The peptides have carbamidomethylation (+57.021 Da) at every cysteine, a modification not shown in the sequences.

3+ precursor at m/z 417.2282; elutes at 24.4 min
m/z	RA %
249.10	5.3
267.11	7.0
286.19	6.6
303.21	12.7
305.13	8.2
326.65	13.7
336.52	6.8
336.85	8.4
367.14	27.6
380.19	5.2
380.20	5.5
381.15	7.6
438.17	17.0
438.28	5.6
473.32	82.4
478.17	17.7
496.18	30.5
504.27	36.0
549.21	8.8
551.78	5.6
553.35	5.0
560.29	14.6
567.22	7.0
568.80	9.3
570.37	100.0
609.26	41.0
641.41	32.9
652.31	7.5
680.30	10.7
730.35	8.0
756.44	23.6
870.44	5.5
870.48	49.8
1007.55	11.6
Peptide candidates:
1. IEHNDAPGLKR: 0.99
Theoretical neutral mass: 1248.6575 Da
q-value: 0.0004
Precursor neutral mass: 1248.663 Da
Order taken from the database: G8-L9, K10-R11
Identified fragments: y2-NH3 286.19, y2 303.21, b5^2 305.13, int(HND) 367.14, b3 380.19, int(EHN) 381.15, int(HNDA) 438.17, y4 473.32, int(EHND) 496.18, y9^2 504.27, y5-NH3 553.35, y10-NH3^2 560.29, y10^2 568.80, y5 570.37, b5 609.26, y6 641.41, b6 680.30, y7 756.44, y8 870.48, y9 1007.55

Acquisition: The digestion used trypsin. The instrument in this experiment was timsTOF HT.